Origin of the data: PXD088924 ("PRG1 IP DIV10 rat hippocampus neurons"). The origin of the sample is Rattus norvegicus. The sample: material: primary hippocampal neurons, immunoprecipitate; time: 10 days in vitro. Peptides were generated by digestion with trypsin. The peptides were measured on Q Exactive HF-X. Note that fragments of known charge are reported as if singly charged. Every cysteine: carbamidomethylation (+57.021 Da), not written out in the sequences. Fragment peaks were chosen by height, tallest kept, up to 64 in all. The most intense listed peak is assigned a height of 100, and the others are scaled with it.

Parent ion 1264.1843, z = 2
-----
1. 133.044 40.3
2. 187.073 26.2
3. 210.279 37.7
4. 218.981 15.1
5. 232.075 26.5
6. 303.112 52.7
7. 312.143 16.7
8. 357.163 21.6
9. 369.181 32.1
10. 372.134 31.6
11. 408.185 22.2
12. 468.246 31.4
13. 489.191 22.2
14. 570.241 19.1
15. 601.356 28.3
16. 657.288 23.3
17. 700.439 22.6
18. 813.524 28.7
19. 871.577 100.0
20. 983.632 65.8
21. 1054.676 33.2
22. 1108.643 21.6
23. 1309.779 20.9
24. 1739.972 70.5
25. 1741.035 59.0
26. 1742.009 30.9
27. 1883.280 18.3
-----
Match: EGVCAASLPTTMGVVAGILVQNVLK
Confidence: 0.90
Calculated monoisotopic mass: 2526.3550 Da
Residues the ladder does not order: E1-G2, V3-V15, G17-I18, V20-K25
Fragment annotation:
m/z 700.439: y6
m/z 813.524: y7 +L
m/z 983.632: y9 +GI
m/z 1054.676: y10 +A
m/z 187.073: b2 +EG
m/z 570.241: b6-H2O
m/z 303.112: internal-CAA
m/z 133.044: imm(C(cam))